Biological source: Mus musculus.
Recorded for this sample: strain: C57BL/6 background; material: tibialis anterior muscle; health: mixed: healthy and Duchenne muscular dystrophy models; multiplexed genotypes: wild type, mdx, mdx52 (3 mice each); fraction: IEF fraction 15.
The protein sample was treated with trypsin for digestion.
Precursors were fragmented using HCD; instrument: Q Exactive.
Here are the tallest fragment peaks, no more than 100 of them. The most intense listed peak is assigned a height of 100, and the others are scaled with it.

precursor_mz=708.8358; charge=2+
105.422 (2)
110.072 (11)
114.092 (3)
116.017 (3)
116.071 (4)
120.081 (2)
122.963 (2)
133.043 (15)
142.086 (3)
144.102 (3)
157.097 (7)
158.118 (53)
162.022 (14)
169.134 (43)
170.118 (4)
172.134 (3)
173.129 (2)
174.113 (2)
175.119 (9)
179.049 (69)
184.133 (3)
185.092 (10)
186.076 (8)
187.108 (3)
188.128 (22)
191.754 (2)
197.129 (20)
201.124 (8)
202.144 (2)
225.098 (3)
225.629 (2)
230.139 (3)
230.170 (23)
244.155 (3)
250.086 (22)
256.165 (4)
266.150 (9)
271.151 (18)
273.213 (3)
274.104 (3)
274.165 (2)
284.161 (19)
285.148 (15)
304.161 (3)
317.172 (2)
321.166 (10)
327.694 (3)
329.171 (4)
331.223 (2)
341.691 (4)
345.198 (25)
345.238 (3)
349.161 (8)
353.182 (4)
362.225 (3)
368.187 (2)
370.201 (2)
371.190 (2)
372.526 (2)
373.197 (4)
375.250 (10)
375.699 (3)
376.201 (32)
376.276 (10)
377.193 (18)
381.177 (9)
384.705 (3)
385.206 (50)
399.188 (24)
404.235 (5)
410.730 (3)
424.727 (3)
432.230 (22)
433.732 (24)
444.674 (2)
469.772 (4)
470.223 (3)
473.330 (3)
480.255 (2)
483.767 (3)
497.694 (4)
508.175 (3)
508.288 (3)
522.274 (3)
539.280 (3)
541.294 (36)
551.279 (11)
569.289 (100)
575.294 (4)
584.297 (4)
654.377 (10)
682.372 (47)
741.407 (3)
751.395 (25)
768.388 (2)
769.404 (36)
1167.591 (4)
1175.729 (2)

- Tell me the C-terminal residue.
  Cysteine (C)

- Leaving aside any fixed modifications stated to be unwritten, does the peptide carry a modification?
  Yes, a TMT 6/10/11-plex tag on the N-terminus and carbamidomethylation on C11.

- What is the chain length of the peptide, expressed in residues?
  It contains 11 residues.

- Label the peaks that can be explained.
  y1 +C(cam) = 179.049, y2 +A = 250.086, b1 +(tmt)-D = 345.198, b2 +S = 432.230, b3 +H = 569.289, b4 +I = 682.372, b5 +S = 769.404, b5^2 = 385.206, b6^2 +P = 433.732, b9 +VSD = 1167.591, b9^2 = 584.297, b3-H2O = 551.279, b5-H2O = 751.395, b5-H2O^2 = 376.201, b6-H2O^2 = 424.727, b9-H2O^2 = 575.294, a2 = 404.235, a3 = 541.294, a4 = 654.377, a5 = 741.407, internal-SP-CO = 157.097, internal-PV-CO = 169.134, internal-IS-CO = 173.129, internal-SP = 185.092, internal-VS = 187.108, internal-PV = 197.129, internal-IS = 201.124, internal-SH = 225.098, internal-SPV-H2O = 266.150, internal-SDA = 274.104, internal-SPV = 284.161, internal-SPVS = 371.190, internal-PVSD = 399.188, internal-PVSDA = 470.223, Imm-H = 110.072, Imm-C(cam) = 133.043, tag ion = 230.170

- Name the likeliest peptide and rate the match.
  (tmt)-DSHISPVSDAC(cam) - 99%

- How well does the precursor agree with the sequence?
  We calculate m/z 708.8350, so the error is +1.2 ppm.

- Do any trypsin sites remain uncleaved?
  Missed sites: 0.